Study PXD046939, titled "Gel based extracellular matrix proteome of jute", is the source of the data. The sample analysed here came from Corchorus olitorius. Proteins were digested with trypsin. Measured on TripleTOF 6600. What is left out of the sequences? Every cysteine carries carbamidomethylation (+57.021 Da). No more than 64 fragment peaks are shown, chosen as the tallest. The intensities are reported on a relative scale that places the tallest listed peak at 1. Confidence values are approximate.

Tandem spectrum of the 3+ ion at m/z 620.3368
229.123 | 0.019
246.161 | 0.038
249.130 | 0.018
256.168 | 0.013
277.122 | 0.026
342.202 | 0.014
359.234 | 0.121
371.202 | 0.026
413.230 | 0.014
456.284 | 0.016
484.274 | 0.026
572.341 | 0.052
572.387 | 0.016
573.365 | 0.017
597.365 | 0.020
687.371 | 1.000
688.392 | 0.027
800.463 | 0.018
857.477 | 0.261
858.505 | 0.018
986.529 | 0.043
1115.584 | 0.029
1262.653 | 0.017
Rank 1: AALDLIFEEGLDNVIAR (prob. 0.99)
Modifications: none | Backbone bonds with an ion: 12 of 16 | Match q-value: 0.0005 | From protein: alanine--glyoxylate transaminase (COLO4_07229, A0A1R3KKE6) | Observed mass: 1857.989 Da | Order taken from the database: A1-L3, N13-V14, A16-R17
Fragment annotation: 687.371: y6 | 857.477: y8 | 359.234: y3 | 572.341: y5 | 986.529: y9 | 246.161: y2 | 1115.584: y10 | 688.392: y12 2+ | 484.274: b5 | 371.202: b4 | 277.122: FE internal | 597.365: b6 | 229.123: y2-NH3 | 800.463: y7 | 249.130: FE-CO internal | 1262.653: y11 | 456.284: a5 | 342.202: y3-NH3 | 256.168: b3